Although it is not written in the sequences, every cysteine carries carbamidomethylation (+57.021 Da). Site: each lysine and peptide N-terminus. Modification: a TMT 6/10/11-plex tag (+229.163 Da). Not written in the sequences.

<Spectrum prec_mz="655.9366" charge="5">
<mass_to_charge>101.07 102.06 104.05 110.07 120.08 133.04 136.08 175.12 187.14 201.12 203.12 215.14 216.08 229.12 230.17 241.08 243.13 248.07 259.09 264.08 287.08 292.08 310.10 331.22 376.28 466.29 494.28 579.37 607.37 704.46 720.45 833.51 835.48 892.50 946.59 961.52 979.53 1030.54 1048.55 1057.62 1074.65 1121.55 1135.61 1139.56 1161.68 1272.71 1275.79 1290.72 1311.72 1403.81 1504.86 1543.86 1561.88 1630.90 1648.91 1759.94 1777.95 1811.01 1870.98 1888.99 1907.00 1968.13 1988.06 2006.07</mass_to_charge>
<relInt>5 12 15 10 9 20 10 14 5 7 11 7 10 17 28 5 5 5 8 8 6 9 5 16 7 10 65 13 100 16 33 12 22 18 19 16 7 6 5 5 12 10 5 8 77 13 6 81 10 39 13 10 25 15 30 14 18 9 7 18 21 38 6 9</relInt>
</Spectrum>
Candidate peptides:
- TYLLDGSCMVEESGTLESQLEATKR (prob. 99%)
Mods: only the fixed ones; Chemical formula: C133[13C]8H233N33[15N]2O49S2; Error: -0.0 ppm; Bonds covered: 22 of 24; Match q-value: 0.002; Species: Homo sapiens; Precursor neutral mass: 3274.647 Da
Fragment assignments:
| m/z | ion |
|---|---|
| 175.12 | y1 +R |
| 704.46 | y4 +ATK |
| 833.51 | y5 +E |
| 946.59 | y6 +L |
| 1074.65 | y7 +Q |
| 1161.68 | y8 +S |
| 1290.72 | y9 +E |
| 1403.81 | y10 +L |
| 1504.86 | y11 +T |
| 1561.88 | y12 +G |
| 1648.91 | y13 +S |
| 1777.95 | y14 +E |
| 1907.00 | y15 +E |
| 2006.07 | y16 +V |
| 331.22 | b1 +T |
| 494.28 | b2 +Y |
| 607.37 | b3 +L |
| 720.45 | b4 +L |
| 835.48 | b5 +D |
| 892.50 | b6 +G |
| 979.53 | b7 +S |
| 1139.56 | b8 +C |
| 1057.62 | y7-NH3 |
| 1272.71 | y9-H2O |
| 1543.86 | y12-H2O |
| 1630.90 | y13-H2O |
| 1759.94 | y14-H2O |
| 1888.99 | y15-H2O |
| 1988.06 | y16-H2O |
| 961.52 | b7-H2O |
| 1121.55 | b8-H2O |
| 466.29 | a2 |
| 579.37 | a3 |
| 187.14 | internal-TL-CO |
| 201.12 | internal-LD-CO |
| 215.14 | internal-TL |
| 229.12 | internal-LD |
| 241.08 | internal-EE-H2O |
| 243.13 | internal-LE |
| 248.07 | internal-SC |
| 259.09 | internal-EE |
| 264.08 | internal-CM-CO |
| 292.08 | internal-CM |
| 101.07 | Q immonium |
| 102.06 | E immonium |
| 104.05 | M immonium |
| 133.04 | C(cam) immonium |
| 136.08 | Y immonium |
| 230.17 | tag ion |

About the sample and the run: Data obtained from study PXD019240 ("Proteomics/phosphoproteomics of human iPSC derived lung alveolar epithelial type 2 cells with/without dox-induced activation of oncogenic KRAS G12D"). The sample under study is from Homo sapiens. Conditions of this sample: strain: iPSC line with NKX2-1 GFP and SFTPC tdTomato reporters; material: iPSC-derived alveolar epithelial type 2 cells; genotype: doxycycline-inducible KRAS G12D in AAVS1; extract: whole proteome; tmt mix: doxycycline vs vehicle. Digestion was done with trypsin. Spectrometer: Q Exactive HF-X. These are deconvoluted peaks, so an ion of higher charge, the precursor included, can appear at its 1+ m/z.